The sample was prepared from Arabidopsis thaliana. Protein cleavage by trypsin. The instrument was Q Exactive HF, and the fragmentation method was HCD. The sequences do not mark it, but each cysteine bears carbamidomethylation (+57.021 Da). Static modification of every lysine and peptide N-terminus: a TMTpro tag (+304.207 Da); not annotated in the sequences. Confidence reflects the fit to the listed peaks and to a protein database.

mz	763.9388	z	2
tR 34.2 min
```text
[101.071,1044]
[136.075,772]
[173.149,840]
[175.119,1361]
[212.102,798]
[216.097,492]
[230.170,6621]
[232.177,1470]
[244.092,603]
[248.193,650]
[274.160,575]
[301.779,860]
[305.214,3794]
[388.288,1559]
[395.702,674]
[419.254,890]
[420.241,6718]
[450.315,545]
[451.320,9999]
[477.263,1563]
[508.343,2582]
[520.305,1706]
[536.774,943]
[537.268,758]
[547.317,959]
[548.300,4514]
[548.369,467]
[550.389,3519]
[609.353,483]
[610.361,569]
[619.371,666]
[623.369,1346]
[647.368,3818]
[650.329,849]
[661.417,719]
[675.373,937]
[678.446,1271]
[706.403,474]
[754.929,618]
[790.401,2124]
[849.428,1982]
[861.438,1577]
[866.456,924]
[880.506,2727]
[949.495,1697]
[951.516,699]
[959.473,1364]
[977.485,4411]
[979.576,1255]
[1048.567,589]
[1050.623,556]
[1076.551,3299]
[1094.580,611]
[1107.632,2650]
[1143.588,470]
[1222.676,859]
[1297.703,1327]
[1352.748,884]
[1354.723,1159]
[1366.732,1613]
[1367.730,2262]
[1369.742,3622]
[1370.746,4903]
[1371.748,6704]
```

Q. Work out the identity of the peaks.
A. y_1 +K = 451.320 | y_2 +V = 550.389 | y_3 +Q = 678.446 | y_5 +DS = 880.506 | y_6 +V = 979.576 | y_8 +GA = 1107.632 | b_1 +N[Deamidated] = 420.241 | b_2 +G = 477.263 | b_3 +A = 548.300 | b_4 +V = 647.368 | b_6 +DS = 849.428 | b_7 +Q = 977.485 | b_8 +V = 1076.551 | y_3-NH3 = 661.417 | b_7-H2O = 959.473 | a_3 = 520.305 | a_4 = 619.371 | a_7 = 949.495 | prec-H2O²⁺ = 754.929 | int(SQ) = 216.097 | immonium Q = 101.071 | intact tag = 305.214

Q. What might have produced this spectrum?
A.
1. N[Deamidated]GAVDSQVK | confident, 99%